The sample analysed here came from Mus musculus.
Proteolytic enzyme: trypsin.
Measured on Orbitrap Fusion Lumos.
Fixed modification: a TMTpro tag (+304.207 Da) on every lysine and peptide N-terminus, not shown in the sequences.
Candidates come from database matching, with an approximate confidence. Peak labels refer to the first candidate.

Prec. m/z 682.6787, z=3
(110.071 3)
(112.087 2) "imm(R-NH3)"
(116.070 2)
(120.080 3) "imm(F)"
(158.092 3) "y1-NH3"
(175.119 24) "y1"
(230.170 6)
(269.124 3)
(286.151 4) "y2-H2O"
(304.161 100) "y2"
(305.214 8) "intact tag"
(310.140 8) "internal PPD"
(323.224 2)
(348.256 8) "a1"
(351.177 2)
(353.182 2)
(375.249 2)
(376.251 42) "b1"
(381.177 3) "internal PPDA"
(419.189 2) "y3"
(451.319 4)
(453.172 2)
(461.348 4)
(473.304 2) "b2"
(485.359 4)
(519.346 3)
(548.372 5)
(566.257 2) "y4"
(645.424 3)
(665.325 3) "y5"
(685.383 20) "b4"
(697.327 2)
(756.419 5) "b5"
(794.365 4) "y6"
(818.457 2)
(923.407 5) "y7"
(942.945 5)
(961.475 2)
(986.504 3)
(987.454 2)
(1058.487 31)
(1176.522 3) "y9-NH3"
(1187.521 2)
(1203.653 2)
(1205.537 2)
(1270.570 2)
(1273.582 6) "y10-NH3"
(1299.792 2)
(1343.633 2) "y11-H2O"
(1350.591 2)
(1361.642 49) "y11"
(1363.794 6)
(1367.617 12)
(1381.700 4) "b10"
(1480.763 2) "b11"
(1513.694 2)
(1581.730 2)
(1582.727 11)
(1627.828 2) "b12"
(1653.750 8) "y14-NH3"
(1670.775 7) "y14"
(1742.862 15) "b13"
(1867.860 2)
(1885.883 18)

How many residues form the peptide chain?
A total of 15 residues.

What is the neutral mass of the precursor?
Neutral mass = 3 × (m/z − 1.00728) = 2045.014 Da.

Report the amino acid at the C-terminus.
Residue: arginine (R).

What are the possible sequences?
APPDAPNREEVFDER
Confidence in the match: confident, 99%
Other candidates: none found

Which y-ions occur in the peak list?
y1, y2, y3, y4, y5, y6, y7, y11 and y14.

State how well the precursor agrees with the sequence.
Calculated m/z 682.6786 implies an error of +0.2 ppm.